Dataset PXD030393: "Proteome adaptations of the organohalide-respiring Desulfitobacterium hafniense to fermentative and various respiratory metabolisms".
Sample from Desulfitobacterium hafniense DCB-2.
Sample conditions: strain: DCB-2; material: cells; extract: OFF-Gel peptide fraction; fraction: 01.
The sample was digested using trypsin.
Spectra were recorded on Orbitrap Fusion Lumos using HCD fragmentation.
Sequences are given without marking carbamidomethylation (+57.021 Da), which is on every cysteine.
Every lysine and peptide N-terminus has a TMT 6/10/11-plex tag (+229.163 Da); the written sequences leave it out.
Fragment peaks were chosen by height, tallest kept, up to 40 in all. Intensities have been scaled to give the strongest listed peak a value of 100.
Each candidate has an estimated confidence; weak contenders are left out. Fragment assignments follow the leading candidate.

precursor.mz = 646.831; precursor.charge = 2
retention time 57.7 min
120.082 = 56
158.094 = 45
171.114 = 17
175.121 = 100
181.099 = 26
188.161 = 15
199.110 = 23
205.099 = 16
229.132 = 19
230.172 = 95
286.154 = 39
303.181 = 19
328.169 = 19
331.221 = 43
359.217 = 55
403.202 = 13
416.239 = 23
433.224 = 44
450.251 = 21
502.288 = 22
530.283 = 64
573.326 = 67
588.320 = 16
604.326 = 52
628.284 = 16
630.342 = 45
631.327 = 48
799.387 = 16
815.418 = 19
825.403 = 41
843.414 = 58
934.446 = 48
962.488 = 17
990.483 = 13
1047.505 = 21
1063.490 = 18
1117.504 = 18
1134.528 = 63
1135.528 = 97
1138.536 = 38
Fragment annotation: {"y1": 175.121, "y3": 303.181, "y4": 450.251, "y9": 934.446, "b1": 359.217, "b2": 416.239, "b3": 530.283, "b6": 843.414, "b7": 990.483, "b8": 1047.505, "y1-NH3": 158.094, "y2-NH3": 229.132, "y3-NH3": 286.154, "y4-NH3": 433.224, "y6-H2O": 630.342, "y6-NH3": 631.327, "b4-NH3": 628.284, "b6-H2O": 825.403, "a1": 331.221, "a3": 502.288, "a6": 815.418, "a7": 962.488, "internal PT-CO": 171.114, "internal PT-H2O": 181.099, "internal PT": 199.110, "internal FG": 205.099, "internal PTFG": 403.202, "immonium F": 120.082, "whole tag": 230.172}
Candidate: EGNDPTFGAR 0.99
PTMs: only the fixed ones | Molecular formula: C52[13C]4H86N15[15N]O19 | Share of listed intensity explained: 72% | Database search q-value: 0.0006 | Taxon: Desulfitobacterium hafniense | Observed mass: 1291.647 Da | Order not fixed by the main ion series: D4-T6